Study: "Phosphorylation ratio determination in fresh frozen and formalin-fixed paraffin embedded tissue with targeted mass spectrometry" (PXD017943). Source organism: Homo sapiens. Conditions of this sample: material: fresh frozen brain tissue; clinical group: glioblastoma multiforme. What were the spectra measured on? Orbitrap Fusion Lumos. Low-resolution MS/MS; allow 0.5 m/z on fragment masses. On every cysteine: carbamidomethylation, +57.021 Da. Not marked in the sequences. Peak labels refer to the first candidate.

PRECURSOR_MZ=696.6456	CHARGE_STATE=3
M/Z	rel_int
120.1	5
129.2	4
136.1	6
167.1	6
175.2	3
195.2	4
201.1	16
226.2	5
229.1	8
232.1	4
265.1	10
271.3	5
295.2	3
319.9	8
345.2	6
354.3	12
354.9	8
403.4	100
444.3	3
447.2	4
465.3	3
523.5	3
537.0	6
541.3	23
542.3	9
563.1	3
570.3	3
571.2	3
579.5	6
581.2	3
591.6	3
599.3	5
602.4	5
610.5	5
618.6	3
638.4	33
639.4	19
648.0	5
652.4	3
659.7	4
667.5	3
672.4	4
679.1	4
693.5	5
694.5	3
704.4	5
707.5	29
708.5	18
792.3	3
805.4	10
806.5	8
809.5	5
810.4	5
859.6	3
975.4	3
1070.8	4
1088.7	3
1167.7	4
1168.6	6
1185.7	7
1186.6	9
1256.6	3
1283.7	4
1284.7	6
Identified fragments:
ion	m/z
y1	175.2
a2	201.1
b2	229.1
y2	232.1
y5^2+	271.3
y3	345.2
y7-H3PO4^2+	354.3
y6^2+	354.9
y7^2+	403.4
y4	444.3
b10-H3PO4^2+	537.0
y5	541.3
y5 iso1	542.3
y7-H3PO4	707.5
b7-NH3	792.3
y7	805.4
b9-H3PO4	975.4
b11	1283.7
Top candidate: DLSTS[+79.9663]PKPS[+79.9663]PIPS[+79.9663]PVLGR (prob. 55%); alternatively DLS[+79.9663]TSPKPS[+79.9663]PIPS[+79.9663]PVLGR (prob. 25%); alternatively DLST[+79.9663]SPKPS[+79.9663]PIPS[+79.9663]PVLGR (prob. 15%)
Protein: EH domain-binding protein 1 (EHBP1, Q8NDI1)